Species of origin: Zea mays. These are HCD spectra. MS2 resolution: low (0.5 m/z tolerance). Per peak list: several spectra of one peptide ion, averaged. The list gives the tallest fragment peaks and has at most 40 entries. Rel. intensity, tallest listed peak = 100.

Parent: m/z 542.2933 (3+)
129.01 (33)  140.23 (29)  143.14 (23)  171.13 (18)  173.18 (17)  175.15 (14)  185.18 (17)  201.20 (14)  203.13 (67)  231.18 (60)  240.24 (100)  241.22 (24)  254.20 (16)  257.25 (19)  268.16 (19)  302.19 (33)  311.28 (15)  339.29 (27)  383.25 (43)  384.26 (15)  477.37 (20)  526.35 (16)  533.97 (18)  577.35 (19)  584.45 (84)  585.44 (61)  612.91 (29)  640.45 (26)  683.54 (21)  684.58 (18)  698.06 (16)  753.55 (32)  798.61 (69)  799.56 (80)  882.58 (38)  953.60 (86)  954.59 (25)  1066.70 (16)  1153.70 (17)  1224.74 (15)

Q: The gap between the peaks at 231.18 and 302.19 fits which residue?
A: A difference of 71.01 is observed; it matches alanine (A), residue mass 71.04.

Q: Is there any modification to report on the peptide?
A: No reportable modification.

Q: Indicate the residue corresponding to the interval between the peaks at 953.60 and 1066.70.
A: For a gap of 113.10, the match is leucine or isoleucine (L/I), with residue mass 113.08.

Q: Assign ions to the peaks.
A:
175.15 → y1
526.35 → y4
640.45 → y5
753.55 → y6
882.58 → y7
953.60 → y8
477.37 → y8++
1066.70 → y9
533.97 → y9++
1153.70 → y10
577.35 → y10++
1224.74 → y11
612.91 → y11++
698.06 → y13++
231.18 → b2
302.19 → b3
201.20 → b4++
383.25 → b4-H2O
203.13 → a2
384.26 → b4-H2O isotope
954.59 → y8 isotope

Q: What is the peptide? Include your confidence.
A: TEAVASIAELNHTIR, probability 99%

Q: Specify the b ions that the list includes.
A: b2, b3 and b4.

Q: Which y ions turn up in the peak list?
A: y1, y4, y5, y6, y7, y8, y9, y10, y11 and y13.

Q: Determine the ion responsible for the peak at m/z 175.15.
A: The signal at m/z 175.15 corresponds to y1, namely the last residue (R), charge 1+.